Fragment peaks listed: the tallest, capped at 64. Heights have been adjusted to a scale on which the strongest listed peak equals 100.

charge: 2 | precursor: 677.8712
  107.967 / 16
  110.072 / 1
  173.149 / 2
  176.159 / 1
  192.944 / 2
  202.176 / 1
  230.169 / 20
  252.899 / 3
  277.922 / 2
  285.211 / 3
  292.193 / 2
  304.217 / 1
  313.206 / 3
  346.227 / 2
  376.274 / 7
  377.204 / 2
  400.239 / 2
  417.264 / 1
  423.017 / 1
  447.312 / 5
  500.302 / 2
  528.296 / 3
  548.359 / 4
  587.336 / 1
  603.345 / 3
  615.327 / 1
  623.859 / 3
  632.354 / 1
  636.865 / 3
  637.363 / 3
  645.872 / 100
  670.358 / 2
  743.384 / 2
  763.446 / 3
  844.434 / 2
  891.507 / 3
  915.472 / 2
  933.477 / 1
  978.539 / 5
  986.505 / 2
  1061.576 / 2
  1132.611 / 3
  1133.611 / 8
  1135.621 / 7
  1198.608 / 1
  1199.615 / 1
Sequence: [TMT6plex]-M[Oxidation]SQSQTAK[TMT6plex] (0.90)
Modifications: a TMT 6/10/11-plex tag on the N-terminus, oxidation on M1 and a TMT 6/10/11-plex tag on K8
Calculated monoisotopic mass: 1353.7328 Da
Precursor mass error: -3.7 ppm
Matched intensity: 65%
Bond coverage: 6 of 7
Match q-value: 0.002
Protein match: Double-strand break repair protein MRE11 (Mre11, Q61216)
Protein positions: 673-680
Protein's organism: Mus musculus
Measured neutral mass: 1353.728 Da
Explained peaks: 376.27 [y1]; 447.31 [y2]; 548.36 [y3]; 763.45 [y5]; 891.51 [y6]; 978.54 [y7]; 377.20 [b1]; 400.24 [b2-CH4SO]; 528.30 [b3-CH4SO]; 615.33 [b4-CH4SO]; 743.38 [b5-CH4SO]; 844.43 [b6-CH4SO]; 915.47 [b7-CH4SO]; 645.87 [precursor-CH4SO^2]; 230.17 [tag ion]

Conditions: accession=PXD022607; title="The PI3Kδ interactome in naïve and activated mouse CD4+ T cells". Organism(s): Mus musculus. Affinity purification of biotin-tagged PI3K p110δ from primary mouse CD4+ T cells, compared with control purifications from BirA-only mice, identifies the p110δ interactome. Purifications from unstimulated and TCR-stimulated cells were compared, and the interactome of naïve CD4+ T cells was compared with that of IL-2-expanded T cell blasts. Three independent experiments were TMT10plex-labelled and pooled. Experimental condition: material: CD4+ T cell blasts; extract: streptavidin affinity purification; mixed: p110δ-AviTag vs control pull-down, unstimulated vs TCR-stimulated. Proteins were cut into peptides with trypsin. Spectra were acquired by HCD fragmentation; the instrument was Q Exactive Plus.